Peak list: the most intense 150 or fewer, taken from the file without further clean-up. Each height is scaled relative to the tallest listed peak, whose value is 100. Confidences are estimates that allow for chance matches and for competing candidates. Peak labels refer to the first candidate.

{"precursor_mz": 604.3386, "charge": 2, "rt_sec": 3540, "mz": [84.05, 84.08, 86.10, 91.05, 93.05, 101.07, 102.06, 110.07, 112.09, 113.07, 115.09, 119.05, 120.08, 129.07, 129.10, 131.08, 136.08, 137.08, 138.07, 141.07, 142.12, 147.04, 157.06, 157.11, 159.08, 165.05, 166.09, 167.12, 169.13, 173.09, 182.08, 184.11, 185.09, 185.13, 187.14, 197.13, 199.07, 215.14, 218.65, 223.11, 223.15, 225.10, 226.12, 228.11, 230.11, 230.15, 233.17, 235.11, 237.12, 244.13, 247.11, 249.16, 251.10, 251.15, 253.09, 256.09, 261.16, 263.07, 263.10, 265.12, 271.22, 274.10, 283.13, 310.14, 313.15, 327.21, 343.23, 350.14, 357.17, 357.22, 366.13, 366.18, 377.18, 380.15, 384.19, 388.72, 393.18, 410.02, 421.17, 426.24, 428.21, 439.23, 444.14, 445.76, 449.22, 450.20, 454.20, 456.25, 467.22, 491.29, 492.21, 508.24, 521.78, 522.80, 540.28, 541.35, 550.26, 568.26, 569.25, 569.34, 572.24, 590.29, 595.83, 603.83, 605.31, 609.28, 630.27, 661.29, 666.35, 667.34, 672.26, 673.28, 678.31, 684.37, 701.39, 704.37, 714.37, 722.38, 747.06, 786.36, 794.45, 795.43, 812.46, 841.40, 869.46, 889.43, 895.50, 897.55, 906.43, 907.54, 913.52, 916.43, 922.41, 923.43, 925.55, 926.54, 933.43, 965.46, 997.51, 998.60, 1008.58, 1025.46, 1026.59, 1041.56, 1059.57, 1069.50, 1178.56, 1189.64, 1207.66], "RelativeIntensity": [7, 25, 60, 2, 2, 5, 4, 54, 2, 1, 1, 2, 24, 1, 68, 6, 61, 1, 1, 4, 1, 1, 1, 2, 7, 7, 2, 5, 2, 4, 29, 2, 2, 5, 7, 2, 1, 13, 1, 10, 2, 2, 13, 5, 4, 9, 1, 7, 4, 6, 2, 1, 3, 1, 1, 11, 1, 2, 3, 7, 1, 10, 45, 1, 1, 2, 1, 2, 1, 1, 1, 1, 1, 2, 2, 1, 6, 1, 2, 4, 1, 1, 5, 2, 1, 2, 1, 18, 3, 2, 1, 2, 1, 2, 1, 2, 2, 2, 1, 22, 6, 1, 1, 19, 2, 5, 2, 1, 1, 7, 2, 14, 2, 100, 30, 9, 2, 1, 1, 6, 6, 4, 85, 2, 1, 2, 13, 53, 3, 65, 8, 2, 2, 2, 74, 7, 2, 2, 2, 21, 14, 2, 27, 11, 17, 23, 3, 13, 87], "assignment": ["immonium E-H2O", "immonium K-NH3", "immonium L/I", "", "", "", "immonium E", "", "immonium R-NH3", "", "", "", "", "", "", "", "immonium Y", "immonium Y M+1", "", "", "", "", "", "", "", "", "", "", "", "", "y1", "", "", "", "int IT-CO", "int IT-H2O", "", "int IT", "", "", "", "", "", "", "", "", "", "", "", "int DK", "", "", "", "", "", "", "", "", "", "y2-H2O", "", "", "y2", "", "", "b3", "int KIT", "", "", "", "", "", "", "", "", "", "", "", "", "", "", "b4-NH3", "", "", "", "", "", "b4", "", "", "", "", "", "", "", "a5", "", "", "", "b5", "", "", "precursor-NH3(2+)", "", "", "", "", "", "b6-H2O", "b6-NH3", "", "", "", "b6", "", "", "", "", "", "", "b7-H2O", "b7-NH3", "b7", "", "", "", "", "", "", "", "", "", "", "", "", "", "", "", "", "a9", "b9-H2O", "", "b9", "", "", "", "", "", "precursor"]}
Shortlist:
1. RVAELDKITY (99%)
Mods: none; Formula: C54H90N14O17; Calculated mass: 1206.6608 Da; Precursor error: +1.5 ppm; Backbone bonds with an ion: 7 of 9; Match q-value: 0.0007; Species: Homo sapiens

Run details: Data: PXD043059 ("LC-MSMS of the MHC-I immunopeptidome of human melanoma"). organism=Homo sapiens. The sample: extract: MHC class I immunoprecipitated peptides. Which protease was used? None; the peptides were measured undigested. Spectra from orbitrap.